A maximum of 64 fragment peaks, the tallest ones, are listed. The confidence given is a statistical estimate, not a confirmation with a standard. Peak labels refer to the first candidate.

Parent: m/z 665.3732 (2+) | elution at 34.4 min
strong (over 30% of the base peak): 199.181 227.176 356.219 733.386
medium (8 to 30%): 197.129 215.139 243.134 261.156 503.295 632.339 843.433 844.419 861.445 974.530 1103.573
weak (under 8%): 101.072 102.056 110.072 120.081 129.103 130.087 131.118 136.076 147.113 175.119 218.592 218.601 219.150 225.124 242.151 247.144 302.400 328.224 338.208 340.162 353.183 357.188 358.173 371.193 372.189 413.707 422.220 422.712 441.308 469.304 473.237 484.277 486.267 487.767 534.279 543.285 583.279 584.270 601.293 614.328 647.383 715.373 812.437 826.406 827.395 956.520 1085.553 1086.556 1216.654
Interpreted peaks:
| m/z | ion |
|---|---|
| 147.113 | y1 |
| 261.156 | y2 |
| 503.295 | y3 |
| 632.339 | y4 |
| 733.386 | y5 |
| 861.445 | y6 |
| 974.530 | y7 |
| 487.767 | y7^2 |
| 1103.573 | y8 |
| 1216.654 | y9 |
| 227.176 | b2 |
| 356.219 | b3 |
| 469.304 | b4 |
| 129.103 | y1-H2O |
| 130.087 | y1-NH3 |
| 486.267 | y3-NH3 |
| 614.328 | y4-H2O |
| 715.373 | y5-H2O |
| 843.433 | y6-H2O |
| 844.419 | y6-NH3 |
| 422.220 | y6-H2O^2 |
| 422.712 | y6-NH3^2 |
| 956.520 | y7-H2O |
| 1085.553 | y8-H2O |
| 543.285 | y8-H2O^2 |
| 338.208 | b3-H2O |
| 199.181 | a2 |
| 328.224 | a3 |
| 441.308 | a4 |
| 215.139 | LE-CO internal |
| 225.124 | LE-H2O internal |
| 242.151 | IQ internal |
| 243.134 | LE internal |
| 353.183 | EIQ-H2O internal |
| 357.188 | K(+114.04)N internal |
| 371.193 | EIQ internal |
| 372.189 | EK(+114.04) internal |
| 473.237 | TEK(+114.04) internal |
| 484.277 | LEIQ internal |
| 601.293 | QTEK(+114.04) internal |
| 101.072 | imm. Q |
| 102.056 | imm. E |
| 1086.556 | y8-H2O+i |
ID: LLEIQTEK(+114.04)NK
Posterior probability: 99%
Modifications: a diglycine remnant of ubiquitin on K8
Theoretical neutral mass: 1328.7300 Da
Mass error: +1.4 ppm
Share of listed intensity explained: 88%
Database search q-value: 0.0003
Source protein: Centromere protein H (CENPH, Q9H3R5)
Residues: 172-181
Protein's organism: Homo sapiens
Order taken from the database: none

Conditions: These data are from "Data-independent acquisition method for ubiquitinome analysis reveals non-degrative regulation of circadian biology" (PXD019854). Species of origin: Homo sapiens. The digest was prepared with trypsin. Instrument used: Q Exactive. Fragmentation used: HCD.